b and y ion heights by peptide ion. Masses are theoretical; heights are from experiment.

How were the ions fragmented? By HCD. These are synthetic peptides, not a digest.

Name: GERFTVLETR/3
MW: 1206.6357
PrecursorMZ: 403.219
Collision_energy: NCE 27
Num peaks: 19
175.119 7 y1+
187.071 1 b2+
259.650 13 y4++
276.167 49 y2+
296.148 5 b5++
343.172 6 b3+
345.682 1 b6++
402.224 1 b7++
405.209 71 y3+
490.241 5 b4+
511.293 4 y8++
517.269 1 b9++
518.293 100 y4+
575.814 1 y9++
591.289 41 b5+
617.362 12 y5+
690.357 38 b6+
718.409 1 y6+
803.441 3 b7+

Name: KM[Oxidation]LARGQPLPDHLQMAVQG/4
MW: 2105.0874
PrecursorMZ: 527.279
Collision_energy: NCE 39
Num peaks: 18
195.114 3 b3++
204.098 10 y2+
276.138 3 b2+
401.224 10 b7++
449.750 5 b8++
454.243 54 b12+++
491.938 27 b13+++
506.292 15 b9++
534.624 100 b14+++
578.304 10 b15+++
612.332 44 b11++
680.861 50 b12++
737.403 36 b13++
801.433 16 b14++
801.440 16 b7+
866.953 3 b15++
1011.577 6 b9+
1223.656 3 b11+

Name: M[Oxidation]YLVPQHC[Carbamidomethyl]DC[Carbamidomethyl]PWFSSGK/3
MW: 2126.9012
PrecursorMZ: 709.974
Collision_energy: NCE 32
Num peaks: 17
147.113 15 y1+
204.134 15 y2+
291.166 21 y3+
311.106 52 b2+
378.198 33 y4+
424.190 59 b3+
525.267 21 y5+
690.777 34 y11++
803.332 100 y13++
808.399 24 y7+
852.867 25 y14++
909.409 5 y15++
968.429 15 y8+
990.940 4 y16++
1083.456 11 y9+
1243.487 13 y10+
1380.546 10 y11+

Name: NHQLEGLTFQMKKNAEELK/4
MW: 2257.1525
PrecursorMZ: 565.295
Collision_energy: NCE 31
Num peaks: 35
147.113 53 y1+
247.130 2 b4++
252.109 50 b2+
260.197 47 y2+
311.651 7 b5++
340.162 9 b6++
380.168 53 b3+
389.239 9 y3+
396.704 3 b7++
416.232 3 y7++
447.227 9 b8++
455.911 15 y11+++
480.280 7 y8++
489.594 28 y12+++
493.252 51 b4+
518.282 8 y4+
545.800 22 y9++
546.296 41 y14+++
589.319 10 y5+
609.829 31 y10++
622.294 16 b5+
679.316 66 b6+
683.363 81 y11++
703.362 15 y6+
715.377 4 y18+++
733.887 100 y12++
790.429 10 y13++
792.400 22 b7+
818.940 33 y14++
831.457 14 y7+
883.461 7 y15++
893.448 4 b8+
959.552 6 y8+
1090.593 8 y9+
1218.651 2 y10+

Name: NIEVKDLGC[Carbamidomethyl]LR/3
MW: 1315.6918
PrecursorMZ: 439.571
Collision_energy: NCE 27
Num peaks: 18
175.119 10 y1+
224.620 5 y3++
228.134 26 b2+
253.131 2 y4++
288.203 12 y2+
309.673 1 y5++
357.177 6 b3+
431.234 80 y7++
448.234 23 y3+
480.768 73 y8++
505.255 97 y4+
545.290 91 y9++
601.832 21 y10++
618.339 48 y5+
699.367 2 b6+
733.366 100 y6+
861.461 24 y7+
960.530 1 y8+

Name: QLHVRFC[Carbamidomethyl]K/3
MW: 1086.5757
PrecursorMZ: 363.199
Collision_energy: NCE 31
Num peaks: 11
147.113 31 y1+
305.660 13 y4++
307.143 14 y2+
355.194 63 y5++
391.227 4 b6++
423.724 100 y6++
454.212 4 y3+
471.242 16 b7++
480.266 5 y7++
610.313 30 y4+
709.381 40 y5+